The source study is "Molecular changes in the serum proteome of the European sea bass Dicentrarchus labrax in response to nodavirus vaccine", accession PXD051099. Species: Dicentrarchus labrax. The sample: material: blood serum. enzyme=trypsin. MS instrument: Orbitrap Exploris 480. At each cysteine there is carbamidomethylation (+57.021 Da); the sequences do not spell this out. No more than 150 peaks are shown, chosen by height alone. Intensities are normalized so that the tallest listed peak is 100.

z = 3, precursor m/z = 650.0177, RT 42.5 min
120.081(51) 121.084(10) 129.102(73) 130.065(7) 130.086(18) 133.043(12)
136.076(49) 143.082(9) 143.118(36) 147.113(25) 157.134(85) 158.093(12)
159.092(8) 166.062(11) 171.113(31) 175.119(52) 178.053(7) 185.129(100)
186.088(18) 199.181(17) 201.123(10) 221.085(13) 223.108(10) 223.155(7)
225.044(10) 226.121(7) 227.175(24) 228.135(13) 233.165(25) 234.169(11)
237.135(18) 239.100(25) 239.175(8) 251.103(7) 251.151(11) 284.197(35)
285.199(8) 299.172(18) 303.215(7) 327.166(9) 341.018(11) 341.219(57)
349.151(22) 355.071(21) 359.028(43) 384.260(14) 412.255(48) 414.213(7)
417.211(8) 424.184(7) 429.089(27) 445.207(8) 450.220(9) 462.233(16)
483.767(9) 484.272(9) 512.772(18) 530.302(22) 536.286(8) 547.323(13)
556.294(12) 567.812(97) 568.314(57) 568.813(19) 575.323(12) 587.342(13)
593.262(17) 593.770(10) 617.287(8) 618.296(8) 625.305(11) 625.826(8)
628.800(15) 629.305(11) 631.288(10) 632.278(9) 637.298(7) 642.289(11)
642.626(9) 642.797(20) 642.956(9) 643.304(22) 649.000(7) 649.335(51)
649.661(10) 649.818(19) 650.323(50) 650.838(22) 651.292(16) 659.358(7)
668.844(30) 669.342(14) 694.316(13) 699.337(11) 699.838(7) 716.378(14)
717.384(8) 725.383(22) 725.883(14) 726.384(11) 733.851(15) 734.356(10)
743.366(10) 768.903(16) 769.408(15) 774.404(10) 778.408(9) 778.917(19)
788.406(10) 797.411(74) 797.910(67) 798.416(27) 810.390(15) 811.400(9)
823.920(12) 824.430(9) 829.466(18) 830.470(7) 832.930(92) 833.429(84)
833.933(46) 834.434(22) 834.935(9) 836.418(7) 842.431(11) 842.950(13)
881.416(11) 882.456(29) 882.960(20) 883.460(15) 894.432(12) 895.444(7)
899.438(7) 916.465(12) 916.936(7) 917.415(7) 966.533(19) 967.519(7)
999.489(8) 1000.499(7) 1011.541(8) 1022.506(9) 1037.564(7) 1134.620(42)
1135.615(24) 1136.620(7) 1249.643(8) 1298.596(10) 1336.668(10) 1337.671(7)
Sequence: ALVAGSLSDPAHLEHFKR
Conf.: 0.99
Mass error: -0.7 ppm | Explained intensity: 54% | Backbone bonds with an ion: 15 of 17 | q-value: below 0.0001 | From protein: Apolipoprotein M (A0A8C4EC96)
Fragment matches: 120.081 -> Imm-F | 121.084 -> Imm-F+i | 143.118 -> VA-CO internal | 157.134 -> a2 | 158.093 -> y1-NH3 | 171.113 -> VA internal | 175.119 -> y1 | 185.129 -> b2 | 201.123 -> SL internal | 223.155 -> HL-CO internal | 228.135 -> VAG internal | 251.151 -> HL internal | 284.197 -> b3 | 285.199 -> b3+i | 303.215 -> y2 | 341.219 -> LVAG internal | 384.260 -> a5 | 412.255 -> b5 | 483.767 -> y7(2+) | 484.272 -> y7(2+)+i | 567.812 -> y9(2+) | 568.314 -> y9(2+)+i | 568.813 -> y9(2+)+2i | 587.342 -> y4 | 668.844 -> y11(2+) | 669.342 -> y11(2+)+i | 716.378 -> y5 | 717.384 -> y5+i | 725.383 -> y12(2+) | 725.883 -> y12(2+)+i | 726.384 -> y12(2+)+2i | 768.903 -> y13(2+) | 769.408 -> y13(2+)+i | 788.406 -> y14-H2O(2+) | 797.411 -> y14(2+) | 797.910 -> y14(2+)+i | 798.416 -> y14(2+)+2i | 823.920 -> y15-H2O(2+) | 829.466 -> y6 | 830.470 -> y6+i | 832.930 -> y15(2+) | 833.429 -> y15(2+)+i | 833.933 -> y15(2+)+2i | 834.434 -> y15(2+)+3i | 882.456 -> y16(2+) | 882.960 -> y16(2+)+i | 883.460 -> y16(2+)+2i | 966.533 -> y7 | 1037.564 -> y8 | 1134.620 -> y9 | 1135.615 -> y9+i | 1136.620 -> y9+2i | 1249.643 -> y10 | 1336.668 -> y11 | 1337.671 -> y11+i